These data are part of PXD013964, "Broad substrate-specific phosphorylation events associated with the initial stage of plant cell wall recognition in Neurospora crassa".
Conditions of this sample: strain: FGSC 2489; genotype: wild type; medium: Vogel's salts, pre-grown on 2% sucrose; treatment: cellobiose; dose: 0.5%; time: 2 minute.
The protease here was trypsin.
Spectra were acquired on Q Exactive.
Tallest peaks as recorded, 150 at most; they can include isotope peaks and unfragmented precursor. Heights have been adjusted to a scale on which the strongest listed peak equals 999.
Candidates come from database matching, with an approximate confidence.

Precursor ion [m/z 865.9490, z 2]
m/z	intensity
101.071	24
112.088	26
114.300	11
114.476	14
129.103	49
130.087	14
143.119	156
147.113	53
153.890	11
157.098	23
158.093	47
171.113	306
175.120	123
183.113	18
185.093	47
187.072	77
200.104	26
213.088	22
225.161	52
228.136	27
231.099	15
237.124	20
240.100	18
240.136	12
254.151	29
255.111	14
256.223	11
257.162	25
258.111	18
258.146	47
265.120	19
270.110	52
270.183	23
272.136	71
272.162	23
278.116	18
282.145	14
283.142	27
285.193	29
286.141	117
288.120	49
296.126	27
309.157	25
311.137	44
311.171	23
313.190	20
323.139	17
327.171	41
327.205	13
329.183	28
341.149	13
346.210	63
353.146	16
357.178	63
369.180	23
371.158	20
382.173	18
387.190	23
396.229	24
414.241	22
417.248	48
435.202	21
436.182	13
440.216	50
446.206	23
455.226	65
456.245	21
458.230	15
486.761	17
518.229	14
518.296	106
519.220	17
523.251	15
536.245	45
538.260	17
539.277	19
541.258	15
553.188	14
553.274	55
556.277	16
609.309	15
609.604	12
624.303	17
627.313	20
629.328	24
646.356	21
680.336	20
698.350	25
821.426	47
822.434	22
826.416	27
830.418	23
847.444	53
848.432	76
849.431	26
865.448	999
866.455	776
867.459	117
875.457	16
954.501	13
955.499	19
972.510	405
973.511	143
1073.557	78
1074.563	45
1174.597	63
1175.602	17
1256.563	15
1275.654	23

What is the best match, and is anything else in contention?
VAVGETTTPTQQTAAQK
Conf.: firm

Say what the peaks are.
y9 972.510; b2 171.113; a2 143.119; y9 iso1 973.511; internal VGE 286.141; y5 518.296; y10 1073.557; internal GE 187.072; internal PTQQ 455.226; y11 1174.597; internal AVGE 357.178; y3 346.210; y1 147.113; internal GET-H2O 270.110; y1-H2O 129.103; internal GET 288.120; y4 417.248; y2-NH3 258.146; y10 iso1 1074.563; y3-NH3 329.183; internal AVG 228.136; internal AQ 200.104; y2-H2O 257.162; imm(Q) 101.071; y6-NH3 629.328; internal VGET 387.190; y12 1275.654; internal VG 157.098; b3 270.183; internal ET-H2O 213.088; b5 456.245; y6 646.356; internal PTQQTA 627.313; y9-NH3 955.499; b6-H2O 539.277; y9²⁺ 486.761; y11 iso1 1175.602; internal PTQQT 556.277; y8 875.457; internal ET 231.099; y1-NH3 130.087; y9-H2O 954.501; b4 327.205

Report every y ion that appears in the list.
y1, y3, y4, y5, y6, y8, y9, y10, y11 and y12.

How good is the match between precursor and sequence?
The deviation from the calculated m/z of 865.9496 is -0.7 ppm.

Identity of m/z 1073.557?
Ion y10 is the peak at m/z 1073.557: the last 10 residues (TPTQQTAAQK), charge 1+.

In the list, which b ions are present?
b2, b3, b4 and b5.